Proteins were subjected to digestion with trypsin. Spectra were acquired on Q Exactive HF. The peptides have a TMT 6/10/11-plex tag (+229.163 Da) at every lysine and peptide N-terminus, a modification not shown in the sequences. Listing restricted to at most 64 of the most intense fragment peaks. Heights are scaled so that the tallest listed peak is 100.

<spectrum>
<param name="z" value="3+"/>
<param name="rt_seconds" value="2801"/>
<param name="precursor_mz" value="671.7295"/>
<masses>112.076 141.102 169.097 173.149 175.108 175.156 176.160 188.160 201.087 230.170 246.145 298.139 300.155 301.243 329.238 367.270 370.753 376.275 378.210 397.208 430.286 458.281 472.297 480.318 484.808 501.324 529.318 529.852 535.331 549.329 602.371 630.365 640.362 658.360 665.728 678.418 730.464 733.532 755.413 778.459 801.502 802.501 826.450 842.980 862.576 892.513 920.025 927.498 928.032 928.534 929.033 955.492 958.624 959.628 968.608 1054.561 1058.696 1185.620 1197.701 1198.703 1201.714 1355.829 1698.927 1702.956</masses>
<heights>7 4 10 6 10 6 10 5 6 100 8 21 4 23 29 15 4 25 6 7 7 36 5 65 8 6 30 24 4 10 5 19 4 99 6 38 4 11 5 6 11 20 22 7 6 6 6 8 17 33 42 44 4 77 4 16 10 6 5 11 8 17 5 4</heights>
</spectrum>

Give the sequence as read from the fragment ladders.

Taking the precursor at m/z 671.7295 with its charge of 3+, we get a neutral mass of 2012.167 Da.

y ladder (C-terminus first), start = water + proton (19.018):
y1 376.275: +357.257 = K(+229.16)
y2 733.532: +357.257 = K(+229.16)
y3 862.576: +129.044 = E
y4 959.628: +97.052 = P
y5 1058.696: +99.068 = V
y? 1355.829: +297.133 = a gap, left open
The whole peptide (MH+) lies 657.34 above the last y ion, matching a gap, left open

b ladder as read from the N-terminus, with a proton (1.007) as the base:
b1 329.238: +328.231 = V with the terminal +229.16
b2 458.281: +129.043 = E
b3 529.318: +71.037 = A
b4 658.360: +129.042 = E
b5 755.413: +97.053 = P
b6 826.450: +71.037 = A
b7 955.492: +129.042 = E
b8 1054.561: +99.069 = V

The peptide comes out as VEAEPAEVPEKK, calculated mass 2012.176 Da.

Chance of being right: 99%
Annotation:
376.275 → y1
733.532 → y2
367.270 → y2++
862.576 → y3
959.628 → y4
480.318 → y4++
1058.696 → y5
529.852 → y5++
1355.829 → y8
678.418 → y8++
778.459 → y10++
842.980 → y11++
329.238 → b1
458.281 → b2
529.318 → b3
658.360 → b4
755.413 → b5
826.450 → b6
955.492 → b7
1054.561 → b8
301.243 → a1
430.286 → a2
501.324 → a3
630.365 → a4
927.498 → a7
665.728 → prec-H2O+++
141.102 → internal-PA-CO
169.097 → internal-PA
201.087 → internal-EA
298.139 → internal-AEP
300.155 → internal-AEV
397.208 → internal-PAEV
230.170 → whole tag